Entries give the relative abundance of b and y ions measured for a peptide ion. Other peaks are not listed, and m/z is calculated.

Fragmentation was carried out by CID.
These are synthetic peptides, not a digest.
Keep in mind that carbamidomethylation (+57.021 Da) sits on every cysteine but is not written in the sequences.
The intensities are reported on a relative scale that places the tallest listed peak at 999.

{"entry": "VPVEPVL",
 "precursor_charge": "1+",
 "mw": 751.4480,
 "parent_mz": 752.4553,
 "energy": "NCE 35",
 "ions": {"231.170": [50, "y2"],"296.197": [50, "b3"],"328.223": [420, "y3"],"425.239": [999, "b4"],"457.266": [120, "y4"],"522.292": [170, "b5"],"556.334": [10, "y5"],"621.361": [559, "b6"],"653.387": [250, "y6"]}}

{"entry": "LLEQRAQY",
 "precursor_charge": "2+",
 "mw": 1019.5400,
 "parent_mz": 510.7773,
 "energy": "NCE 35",
 "ions": {"182.081": [170, "y1"],"227.175": [370, "b2"],"269.143": [30, "y4^2"],"310.140": [80, "y2"],"356.218": [120, "b3"],"381.177": [60, "y3"],"397.693": [220, "y6^2"],"420.240": [839, "b7^2"],"454.235": [130, "y7^2"],"484.277": [80, "b4"],"537.278": [130, "y4"],"640.378": [130, "b5"],"665.337": [290, "y5"],"711.415": [230, "b6"],"794.379": [999, "y6"],"839.473": [320, "b7"],"907.463": [60, "y7"]}}

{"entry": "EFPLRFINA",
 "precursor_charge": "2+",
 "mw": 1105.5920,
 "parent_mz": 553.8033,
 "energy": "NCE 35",
 "ions": {"204.098": [170, "y2"],"277.118": [90, "b2"],"310.679": [10, "y5^2"],"317.182": [30, "y3"],"367.221": [10, "y6^2"],"374.171": [20, "b3"],"395.716": [30, "b6^2"],"415.748": [999, "y7^2"],"452.258": [40, "b7^2"],"464.250": [120, "y4"],"487.255": [30, "b4"],"489.282": [170, "y8^2"],"509.279": [230, "b8^2"],"620.352": [90, "y5"],"643.356": [40, "b5"],"733.436": [90, "y6"],"790.425": [60, "b6"],"830.488": [410, "y7"],"903.509": [160, "b7"],"977.557": [30, "y8"]}}

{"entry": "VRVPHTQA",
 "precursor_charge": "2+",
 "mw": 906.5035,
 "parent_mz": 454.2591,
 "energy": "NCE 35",
 "ions": {"218.114": [100, "y2"],"256.177": [110, "b2"],"277.140": [40, "y5^2"],"295.182": [70, "b5^2"],"319.161": [230, "y3"],"345.706": [150, "b6^2"],"355.245": [190, "b3"],"404.725": [200, "y7^2"],"409.735": [999, "b7^2"],"553.273": [150, "y5"],"589.357": [539, "b5"],"652.341": [100, "y6"],"690.405": [230, "b6"],"808.442": [10, "y7"]}}

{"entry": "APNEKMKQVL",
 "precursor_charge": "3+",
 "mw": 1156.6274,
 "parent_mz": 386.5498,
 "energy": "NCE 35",
 "ions": {"132.102": [70, "y1"],"169.097": [30, "b2"],"231.170": [10, "y2"],"244.166": [30, "y4^2"],"309.686": [30, "y5^2"],"359.229": [10, "y3"],"373.733": [20, "y6^2"],"412.183": [20, "b4"],"464.239": [50, "b8^2"],"487.324": [40, "y4"],"495.276": [250, "y8^2"],"513.774": [879, "b9^2"],"540.278": [20, "b5"],"543.802": [999, "y9^2"],"618.364": [20, "y5"]}}

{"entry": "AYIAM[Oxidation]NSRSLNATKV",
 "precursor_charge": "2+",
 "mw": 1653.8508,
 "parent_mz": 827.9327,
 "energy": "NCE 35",
 "ions": {"235.108": [58, "b2"],"246.181": [116, "y2"],"347.229": [159, "y3"],"348.192": [174, "b3"],"418.266": [116, "y4"],"419.229": [72, "b4"],"444.767": [217, "y8^2"],"505.740": [43, "b9^2"],"532.309": [159, "y5"],"545.304": [72, "y10^2"],"562.282": [43, "b10^2"],"566.264": [72, "b5"],"618.822": [290, "y11^2"],"619.303": [58, "b11^2"],"645.393": [116, "y6"],"654.822": [608, "b12^2"],"680.307": [87, "b6"],"705.346": [275, "b13^2"],"710.882": [767, "y13^2"],"732.425": [232, "y7"],"767.339": [72, "b7"],"769.393": [492, "b14^2"],"792.414": [376, "y14^2"],"888.526": [116, "y8"],"923.440": [232, "b8"],"975.558": [232, "y9"],"1010.472": [145, "b9"],"1089.601": [203, "y10"],"1123.556": [579, "b10"],"1236.636": [217, "y11"],"1237.599": [724, "b11"],"1307.674": [87, "y12"],"1308.636": [999, "b12"],"1409.684": [941, "b13"]}}

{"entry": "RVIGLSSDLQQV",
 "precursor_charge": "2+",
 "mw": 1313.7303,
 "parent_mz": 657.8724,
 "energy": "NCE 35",
 "ions": {"246.145": [100, "y2"],"256.177": [30, "b2"],"357.219": [60, "b7^2"],"369.261": [130, "b3"],"374.203": [50, "y3"],"414.732": [10, "b8^2"],"426.282": [20, "b4"],"471.274": [60, "b9^2"],"487.287": [30, "y4"],"535.304": [210, "b10^2"],"539.366": [410, "b5"],"599.333": [999, "b11^2"],"602.314": [30, "y5"],"626.398": [140, "b6"],"689.346": [40, "y6"],"713.430": [50, "b7"],"776.378": [170, "y7"],"828.457": [100, "b8"],"889.463": [10, "y8"],"941.541": [250, "b9"],"946.484": [80, "y9"],"1059.568": [50, "y10"],"1069.600": [390, "b10"]}}

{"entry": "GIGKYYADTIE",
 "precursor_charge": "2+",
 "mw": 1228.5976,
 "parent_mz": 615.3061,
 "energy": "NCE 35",
 "ions": {"228.134": [15, "b3"],"261.145": [134, "y2"],"341.682": [15, "b6^2"],"356.229": [194, "b4"],"362.192": [75, "y3"],"377.200": [30, "b7^2"],"434.714": [75, "b8^2"],"477.219": [179, "y4"],"485.237": [477, "b9^2"],"501.743": [75, "y8^2"],"519.293": [328, "b5"],"530.253": [164, "y9^2"],"541.779": [910, "b10^2"],"548.256": [805, "y5"],"586.795": [477, "y10^2"],"682.356": [358, "b6"],"711.320": [104, "y6"],"753.393": [328, "b7"],"868.420": [328, "b8"],"874.383": [89, "y7"],"969.468": [999, "b9"],"1002.478": [45, "y8"],"1059.499": [209, "y9"],"1082.552": [626, "b10"]}}

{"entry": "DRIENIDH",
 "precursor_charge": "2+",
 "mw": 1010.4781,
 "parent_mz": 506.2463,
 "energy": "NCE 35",
 "ions": {"156.077": [270, "y1"],"271.104": [160, "y2"],"272.135": [50, "b2"],"371.198": [10, "b6^2"],"384.188": [30, "y3"],"385.219": [30, "b3"],"428.712": [20, "b7^2"],"448.733": [599, "y7^2"],"498.231": [599, "y4"],"514.262": [60, "b4"],"627.273": [50, "y5"],"628.305": [100, "b5"],"740.357": [60, "y6"],"741.389": [370, "b6"],"856.416": [999, "b7"]}}

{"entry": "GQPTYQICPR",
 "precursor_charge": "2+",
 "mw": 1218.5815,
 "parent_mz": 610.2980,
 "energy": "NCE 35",
 "ions": {"186.087": [20, "b2"],"272.172": [20, "y2"],"432.202": [60, "y3"],"517.758": [999, "y8^2"],"545.286": [20, "y4"],"547.251": [20, "b5"],"673.345": [30, "y5"],"675.310": [10, "b6"],"788.394": [50, "b7"],"836.408": [30, "y6"],"948.424": [20, "b8"],"1034.509": [180, "y8"]}}

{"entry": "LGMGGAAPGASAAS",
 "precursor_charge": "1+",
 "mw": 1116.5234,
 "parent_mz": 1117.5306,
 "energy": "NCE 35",
 "ions": {"558.270": [40, "b7"],"560.267": [999, "y7"],"631.305": [140, "y8"],"655.323": [20, "b8"],"702.342": [10, "y9"],"712.345": [40, "b9"],"759.363": [10, "y10"],"783.382": [190, "b10"],"816.385": [60, "y11"],"870.414": [120, "b11"],"941.451": [250, "b12"],"947.425": [40, "y12"],"1004.447": [20, "y13"],"1012.488": [579, "b13"]}}

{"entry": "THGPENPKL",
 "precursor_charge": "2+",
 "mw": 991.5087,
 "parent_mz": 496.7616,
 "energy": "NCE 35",
 "ions": {"239.114": [500, "b2"],"260.197": [20, "y2"],"296.135": [80, "b3"],"357.250": [110, "y3"],"367.167": [30, "b7^2"],"431.214": [130, "b8^2"],"446.238": [210, "y8^2"],"471.293": [50, "y4"],"522.231": [50, "b5"],"636.274": [340, "b6"],"697.388": [120, "y6"],"733.326": [50, "b7"],"754.409": [999, "y7"],"861.421": [20, "b8"]}}

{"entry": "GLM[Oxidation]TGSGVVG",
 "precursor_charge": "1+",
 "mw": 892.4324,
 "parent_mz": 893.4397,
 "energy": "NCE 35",
 "ions": {"475.251": [23, "y6"],"476.217": [23, "b5"],"563.249": [11, "b6"],"576.299": [57, "y7"],"620.271": [23, "b7"],"719.339": [545, "b8"],"723.334": [45, "y8"],"818.408": [999, "b9"]}}

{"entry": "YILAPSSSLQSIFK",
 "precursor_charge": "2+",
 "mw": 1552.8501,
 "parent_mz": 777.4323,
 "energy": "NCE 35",
 "ions": {"277.155": [90, "b2"],"294.181": [10, "y2"],"390.239": [130, "b3"],"461.276": [150, "b4"],"494.297": [30, "y4"],"547.298": [190, "y10^2"],"582.817": [60, "y11^2"],"622.356": [20, "y5"],"639.359": [60, "y12^2"],"735.440": [10, "y6"],"822.472": [20, "y7"],"909.504": [20, "y8"],"996.536": [30, "y9"],"1060.567": [20, "b10"],"1093.589": [999, "y10"],"1164.626": [150, "y11"],"1260.683": [20, "b12"],"1277.710": [130, "y12"]}}